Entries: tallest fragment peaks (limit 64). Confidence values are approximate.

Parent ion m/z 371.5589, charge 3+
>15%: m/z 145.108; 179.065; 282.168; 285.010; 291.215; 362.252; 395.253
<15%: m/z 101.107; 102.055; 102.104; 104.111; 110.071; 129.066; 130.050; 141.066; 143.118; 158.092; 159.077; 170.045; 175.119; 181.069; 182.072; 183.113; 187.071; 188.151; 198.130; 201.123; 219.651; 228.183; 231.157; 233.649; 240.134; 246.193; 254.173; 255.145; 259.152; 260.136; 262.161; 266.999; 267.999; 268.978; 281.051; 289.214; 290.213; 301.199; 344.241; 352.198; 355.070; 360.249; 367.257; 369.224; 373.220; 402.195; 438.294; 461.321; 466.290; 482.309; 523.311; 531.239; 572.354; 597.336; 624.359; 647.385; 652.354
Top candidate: (itraq4)-HLAGEVAK(itraq4)
Posterior probability: 99%
Competing matches: n/a
Modifications: an iTRAQ 4-plex tag on the N-terminus and an iTRAQ 4-plex tag on K8
Molecular formula: C44[13C]6H85N13[15N]2O13
Theoretical neutral mass: 1111.6593 Da
Mass error: -4.0 ppm
Protein's organism: Mus musculus
Annotated peaks: 102.055 -> immonium E, 110.071 -> immonium H, 129.066 -> int. AG, 145.108 -> whole tag, 159.077 -> int. GE-CO, 187.071 -> int. GE, 198.130 -> b2 2+, 233.649 -> b3 2+, 254.173 -> a1, 262.161 -> b4 2+, 282.168 -> b1, 291.215 -> y1, 344.241 -> y2-H2O, 362.252 -> y2, 367.257 -> a2, 395.253 -> b2, 438.294 -> a3, 461.321 -> y3, 466.290 -> b3, 523.311 -> b4, 572.354 -> y4-H2O, 624.359 -> a5, 647.385 -> y5, 652.354 -> b5

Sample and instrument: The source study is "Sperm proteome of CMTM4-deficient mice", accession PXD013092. Organism: Mus musculus. Sample conditions: material: sperm; itraq mix: Cmtm4 knockout and wild type. The digestion used trypsin. Acquisition instrument: Q Exactive.